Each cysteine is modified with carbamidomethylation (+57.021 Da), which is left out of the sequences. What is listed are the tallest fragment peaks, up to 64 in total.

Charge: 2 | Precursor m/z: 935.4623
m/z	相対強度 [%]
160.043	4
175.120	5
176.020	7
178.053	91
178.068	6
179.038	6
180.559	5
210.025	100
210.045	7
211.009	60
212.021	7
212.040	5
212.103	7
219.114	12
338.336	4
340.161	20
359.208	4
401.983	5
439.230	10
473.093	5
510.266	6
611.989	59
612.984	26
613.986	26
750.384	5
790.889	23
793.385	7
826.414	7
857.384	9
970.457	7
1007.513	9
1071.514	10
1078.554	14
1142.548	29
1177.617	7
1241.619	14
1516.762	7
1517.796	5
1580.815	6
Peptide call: FAAPNQVATIYDM(ox)KER, 99%
Formula: C82H128N22O26S; Mass error: +0.5 ppm; Matched intensity: 24%; Backbone bonds with an ion: 8 of 15; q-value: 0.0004
Labelled peaks: 1142.548 = y_9 | 790.889 = y_13^2+ | 1241.619 = y_10 | 1078.554 = y_9-CH4SO | 219.114 = b_2 | 1071.514 = y_8 | 1007.513 = y_8-CH4SO | 857.384 = y_6 | 970.457 = y_7 | 793.385 = y_6-CH4SO | 1177.617 = y_10-CH4SO | 826.414 = y_14^2+ | 175.120 = y_1

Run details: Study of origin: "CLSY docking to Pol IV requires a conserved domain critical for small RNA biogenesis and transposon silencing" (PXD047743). The sample under study is from Arabidopsis thaliana. Sample details: material: flowers, immunoprecipitated. Digest: trypsin. Data acquired on Q Exactive.